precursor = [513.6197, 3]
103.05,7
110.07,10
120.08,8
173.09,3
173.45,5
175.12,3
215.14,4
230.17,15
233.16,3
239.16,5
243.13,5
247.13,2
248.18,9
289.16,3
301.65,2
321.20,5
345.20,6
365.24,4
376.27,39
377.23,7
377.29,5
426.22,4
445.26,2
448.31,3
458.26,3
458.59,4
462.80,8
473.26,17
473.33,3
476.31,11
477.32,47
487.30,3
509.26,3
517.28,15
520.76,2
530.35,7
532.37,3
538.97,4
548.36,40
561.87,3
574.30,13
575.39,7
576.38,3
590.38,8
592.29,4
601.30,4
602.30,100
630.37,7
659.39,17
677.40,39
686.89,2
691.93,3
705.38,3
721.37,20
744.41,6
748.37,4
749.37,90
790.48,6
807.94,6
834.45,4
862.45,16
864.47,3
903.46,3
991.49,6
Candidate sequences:
1) [+229.1629]-DQEFIEATK[+229.1629]: high
PTMs: a TMT 6/10/11-plex tag on the N-terminus and a TMT 6/10/11-plex tag on K9; Monoisotopic mass: 1537.8394 Da; Bond coverage: 8 of 8; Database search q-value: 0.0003; Precursor neutral mass: 1537.837 Da
Assignments: y(1) = 376.27; y(2) = 477.32; y(2)++ = 239.16; y(3) = 548.36; y(4) = 677.40; y(5) = 790.48; b(1) = 345.20; b(2) = 473.26; b(3) = 602.30; b(4) = 749.37; b(5) = 862.45; b(6) = 991.49; y(3)-H2O = 530.35; y(4)-H2O = 659.39; a(2) = 445.26; a(3) = 574.30; a(4) = 721.37; a(5) = 834.45; internal AT = 173.09; internal IE-CO = 215.14; internal IE = 243.13; Imm-F = 120.08; cleaved tag = 230.17

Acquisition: The sample is from Arabidopsis thaliana. Enzymatic digestion was performed using trypsin. MS instrument: Q Exactive | fragmentation: HCD.